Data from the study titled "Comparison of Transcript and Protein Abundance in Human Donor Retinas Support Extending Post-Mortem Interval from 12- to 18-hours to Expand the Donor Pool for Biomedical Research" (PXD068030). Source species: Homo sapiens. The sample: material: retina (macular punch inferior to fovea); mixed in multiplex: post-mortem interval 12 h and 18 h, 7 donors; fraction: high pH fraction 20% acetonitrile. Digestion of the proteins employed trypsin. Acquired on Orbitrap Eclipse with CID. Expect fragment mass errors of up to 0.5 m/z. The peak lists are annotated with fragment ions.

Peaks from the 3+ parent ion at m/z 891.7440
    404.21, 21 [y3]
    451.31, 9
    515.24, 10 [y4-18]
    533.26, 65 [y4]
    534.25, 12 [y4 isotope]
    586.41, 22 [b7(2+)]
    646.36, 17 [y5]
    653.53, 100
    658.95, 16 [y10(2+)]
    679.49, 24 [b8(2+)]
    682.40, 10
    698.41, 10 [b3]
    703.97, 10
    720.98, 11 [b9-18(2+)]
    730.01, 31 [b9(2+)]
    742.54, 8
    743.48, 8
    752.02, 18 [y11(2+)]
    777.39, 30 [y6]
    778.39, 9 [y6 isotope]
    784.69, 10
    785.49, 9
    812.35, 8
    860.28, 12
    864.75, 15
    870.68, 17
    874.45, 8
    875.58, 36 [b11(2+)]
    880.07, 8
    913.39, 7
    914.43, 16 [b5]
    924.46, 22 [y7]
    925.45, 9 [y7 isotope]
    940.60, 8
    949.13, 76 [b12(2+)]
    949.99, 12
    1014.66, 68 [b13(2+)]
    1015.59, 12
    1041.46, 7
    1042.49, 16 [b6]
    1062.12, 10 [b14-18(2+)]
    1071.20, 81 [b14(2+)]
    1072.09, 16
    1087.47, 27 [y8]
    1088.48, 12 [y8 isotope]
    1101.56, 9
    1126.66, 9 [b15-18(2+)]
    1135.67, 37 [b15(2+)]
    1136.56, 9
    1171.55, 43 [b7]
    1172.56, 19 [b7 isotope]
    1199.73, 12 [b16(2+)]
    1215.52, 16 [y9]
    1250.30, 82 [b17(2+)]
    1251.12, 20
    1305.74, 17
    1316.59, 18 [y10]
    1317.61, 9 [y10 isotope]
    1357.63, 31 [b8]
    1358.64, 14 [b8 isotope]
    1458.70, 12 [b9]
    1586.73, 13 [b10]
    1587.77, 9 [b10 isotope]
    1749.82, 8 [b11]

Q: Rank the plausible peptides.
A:
  (tmtpro)-TYESEQEWTQYM(ox)MLEQTR	high

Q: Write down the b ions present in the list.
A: b3, b5, b6, b7, b8, b9, b10, b11, b12, b13, b14, b15, b16 and b17.